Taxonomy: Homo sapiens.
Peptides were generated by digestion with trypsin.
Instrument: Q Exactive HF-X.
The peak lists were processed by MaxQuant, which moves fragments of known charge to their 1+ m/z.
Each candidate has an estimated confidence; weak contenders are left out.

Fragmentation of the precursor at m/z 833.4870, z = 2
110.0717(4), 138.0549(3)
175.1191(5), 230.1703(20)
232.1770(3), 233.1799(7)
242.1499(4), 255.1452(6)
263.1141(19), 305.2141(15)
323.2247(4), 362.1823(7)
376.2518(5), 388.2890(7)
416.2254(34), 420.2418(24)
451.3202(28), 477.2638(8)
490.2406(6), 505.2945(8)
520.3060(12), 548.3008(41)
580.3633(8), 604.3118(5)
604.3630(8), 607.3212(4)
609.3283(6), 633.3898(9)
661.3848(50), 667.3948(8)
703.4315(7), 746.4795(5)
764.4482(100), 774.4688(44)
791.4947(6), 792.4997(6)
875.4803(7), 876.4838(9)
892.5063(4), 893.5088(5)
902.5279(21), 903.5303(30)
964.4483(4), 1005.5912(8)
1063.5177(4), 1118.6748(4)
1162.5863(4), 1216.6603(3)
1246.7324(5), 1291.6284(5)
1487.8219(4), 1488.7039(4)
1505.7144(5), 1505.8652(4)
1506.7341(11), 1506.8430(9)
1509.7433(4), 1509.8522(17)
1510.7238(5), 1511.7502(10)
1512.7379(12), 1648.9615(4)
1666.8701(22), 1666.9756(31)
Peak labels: 451.3202 is y1, 580.3633 is y2, 667.3948 is y3, 764.4482 is y4, 892.5063 is y5, 1005.5912 is y6, 1118.6748 is y7, 1246.7324 is y9, 420.2418 is b1, 477.2638 is b2, 548.3008 is b3, 661.3848 is b4, 774.4688 is b5, 902.5279 is b6, 875.4803 is y5-NH3, 520.3060 is a3, 633.3898 is a4, 242.1499 is int(LQ), 305.2141 is whole tag
Best match: (+304.21)-DGALLQPSEK(+304.21)
Assignment confidence: 0.99
Other contenders: none
Modified residues: a TMTpro tag on the N-terminus and a TMTpro tag on K10 | Chemical formula: C61[13C]14H126N14[15N]4O23 | Calculated monoisotopic mass: 1664.9594 Da | Precursor error: +0.0 ppm | Bonds covered: 9 of 9 | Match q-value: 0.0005 | Protein: Obscurin (OBSCN, Q5VST9) | Residues: 1934-1943